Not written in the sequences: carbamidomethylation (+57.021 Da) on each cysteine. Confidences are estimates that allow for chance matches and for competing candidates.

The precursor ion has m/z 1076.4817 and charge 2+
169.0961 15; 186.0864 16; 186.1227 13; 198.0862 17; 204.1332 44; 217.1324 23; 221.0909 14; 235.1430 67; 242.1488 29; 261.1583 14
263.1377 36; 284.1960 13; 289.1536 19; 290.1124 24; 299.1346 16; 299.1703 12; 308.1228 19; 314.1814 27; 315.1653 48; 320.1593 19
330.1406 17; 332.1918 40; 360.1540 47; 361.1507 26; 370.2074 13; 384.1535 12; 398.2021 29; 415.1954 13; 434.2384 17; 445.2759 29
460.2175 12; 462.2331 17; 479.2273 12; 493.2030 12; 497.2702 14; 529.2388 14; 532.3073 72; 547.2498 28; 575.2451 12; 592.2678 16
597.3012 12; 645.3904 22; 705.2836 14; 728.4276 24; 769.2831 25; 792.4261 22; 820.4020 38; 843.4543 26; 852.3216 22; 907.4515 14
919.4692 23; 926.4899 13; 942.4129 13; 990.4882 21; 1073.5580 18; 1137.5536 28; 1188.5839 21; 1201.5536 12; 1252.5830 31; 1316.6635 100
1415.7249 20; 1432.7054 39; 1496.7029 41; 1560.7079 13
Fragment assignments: 186.1227 = y2-H2O, 204.1332 = y2, 235.1430 = a2, 263.1377 = b2, 290.1124 = internal YGS-H2O, 299.1703 = internal LQG, 308.1228 = internal YGS, 314.1814 = y3-H2O, 315.1653 = y3-NH3, 320.1593 = b3, 330.1406 = internal GSAN, 332.1918 = y3, 360.1540 = internal PFD, 445.2759 = y4, 460.2175 = b5-H2O, 532.3073 = y5, 575.2451 = b6-NH3, 592.2678 = b6, 645.3904 = y6, 728.4276 = y7-CH4SO, 769.2831 = internal PFDFM(ox)D, 792.4261 = y7, 843.4543 = y8-CH4SO, 907.4515 = y8, 990.4882 = y9-CH4SO, 1137.5536 = y10-CH4SO, 1201.5536 = y10, 1252.5830 = y11-CH4SO, 1496.7029 = y13-CH4SO, 1560.7079 = y13
Proposed peptides:
1. VYGSANPFDFM(ox)DM(ox)ISLQGK, probability 99%
Modifications: oxidation on M11 and oxidation on M13
Calculated mass: 2150.9653 Da
Matched intensity: 54%
Backbone bonds with an ion: 11 of 18
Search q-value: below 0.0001
Organism: Flavobacterium johnsoniae
Residues the ladder does not order: V1-Y2, S4-N6, P7-D9, F10-M11, G18-K19

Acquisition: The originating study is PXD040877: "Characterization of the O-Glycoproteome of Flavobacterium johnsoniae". The biological source of the sample is Flavobacterium johnsoniae UW101. Conditions of this sample: strain: UW101; material: soluble fraction; extract: SDS-PAGE gel bands, trypsin digest. Enzyme: trypsin. The instrument was Orbitrap Fusion Lumos.